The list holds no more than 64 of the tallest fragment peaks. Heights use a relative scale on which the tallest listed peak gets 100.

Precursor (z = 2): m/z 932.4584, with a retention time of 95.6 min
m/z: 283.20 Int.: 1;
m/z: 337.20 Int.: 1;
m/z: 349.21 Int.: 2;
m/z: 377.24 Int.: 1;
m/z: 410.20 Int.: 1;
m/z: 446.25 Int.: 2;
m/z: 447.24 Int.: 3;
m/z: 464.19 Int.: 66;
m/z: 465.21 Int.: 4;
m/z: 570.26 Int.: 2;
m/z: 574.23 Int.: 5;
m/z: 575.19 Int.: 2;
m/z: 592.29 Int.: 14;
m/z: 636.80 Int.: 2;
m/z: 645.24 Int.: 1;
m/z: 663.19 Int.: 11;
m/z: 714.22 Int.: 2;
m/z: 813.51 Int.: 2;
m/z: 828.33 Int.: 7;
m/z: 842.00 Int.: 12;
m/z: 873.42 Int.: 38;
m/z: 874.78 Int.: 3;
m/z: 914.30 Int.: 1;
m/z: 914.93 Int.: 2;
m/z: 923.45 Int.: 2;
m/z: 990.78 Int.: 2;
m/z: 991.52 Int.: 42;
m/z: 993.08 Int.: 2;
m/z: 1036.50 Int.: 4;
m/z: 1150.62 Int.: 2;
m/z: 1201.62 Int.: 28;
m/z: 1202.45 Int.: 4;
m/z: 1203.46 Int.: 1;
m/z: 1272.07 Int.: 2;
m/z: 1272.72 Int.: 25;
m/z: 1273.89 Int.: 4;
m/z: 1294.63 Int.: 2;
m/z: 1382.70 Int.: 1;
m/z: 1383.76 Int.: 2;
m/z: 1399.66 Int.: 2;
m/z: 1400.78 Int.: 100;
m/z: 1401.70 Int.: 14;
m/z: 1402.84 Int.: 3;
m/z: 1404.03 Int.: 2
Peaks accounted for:
mz,ion
464.19,y4
592.29,y5
663.19,y6
873.42,y8
1036.50,y9
570.26,b4
828.33,b7
991.52,b8
1201.62,b10
1272.72,b11
1400.78,b12
349.21,y3-H2O
447.24,y4-NH3
574.23,y5-H2O
645.24,y6-H2O
1382.70,b12-H2O
1383.76,b12-NH3
465.21,y4 isotope
1202.45,b10 isotope
1273.89,b11 isotope
1401.70,b12 isotope
Match: (+229.16)-GGPEGSNYPIAQPQGY
How sure: 90%
Alternative assignments: none close
Modified residues: a TMT 6/10/11-plex tag on the N-terminus
Monoisotopic mass: 1862.9002 Da
Precursor error: +1.1 ppm
Matched intensity: 88%
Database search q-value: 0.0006
Source protein: Uncharacterized protein (PAPYR_6440, A0ABQ8UF94)
Organism: Paratrimastix pyriformis

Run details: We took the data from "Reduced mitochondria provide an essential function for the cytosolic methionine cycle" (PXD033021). This one is from Paratrimastix pyriformis. Experimental condition: material: cells; tmt channels: differential centrifugation subcellular fractions (LOPIT). The proteins were cleaved with trypsin. Recorded with CID fragmentation (instrument: Orbitrap Fusion). Fragment m/z values are accurate only to about 0.5.